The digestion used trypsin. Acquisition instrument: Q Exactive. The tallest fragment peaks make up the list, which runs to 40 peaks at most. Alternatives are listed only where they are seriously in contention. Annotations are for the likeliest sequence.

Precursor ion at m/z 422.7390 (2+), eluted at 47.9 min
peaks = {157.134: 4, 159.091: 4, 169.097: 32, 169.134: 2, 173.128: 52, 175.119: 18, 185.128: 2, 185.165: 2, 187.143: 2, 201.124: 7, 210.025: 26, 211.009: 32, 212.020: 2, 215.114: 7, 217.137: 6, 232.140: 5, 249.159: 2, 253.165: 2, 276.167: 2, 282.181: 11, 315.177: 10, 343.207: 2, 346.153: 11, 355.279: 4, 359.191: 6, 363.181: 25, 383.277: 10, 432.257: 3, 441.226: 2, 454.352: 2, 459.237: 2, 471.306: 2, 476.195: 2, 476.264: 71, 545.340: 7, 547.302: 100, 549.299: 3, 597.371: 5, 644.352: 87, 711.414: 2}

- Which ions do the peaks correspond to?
  y1 +R 175.119
y2 +G 232.140
y3 +M 363.181
y4 +I 476.264
y5 +A 547.302
y6 +P 644.352
b2 +SL 201.124
y2-17 215.114
y3-17 346.153
y4-17 459.237
a2 173.128
internal AI-28 157.134
internal PA 169.097
internal AI 185.128
internal LPA 282.181

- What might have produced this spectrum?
  1. SLPAIMGR, firm

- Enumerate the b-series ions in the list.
  b2.

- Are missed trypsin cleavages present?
  None.

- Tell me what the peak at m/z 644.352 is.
  That peak, m/z 644.352, is y6: the last 6 residues (PAIMGR), charge 1+.

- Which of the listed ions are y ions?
  y1, y2, y3, y4, y5 and y6.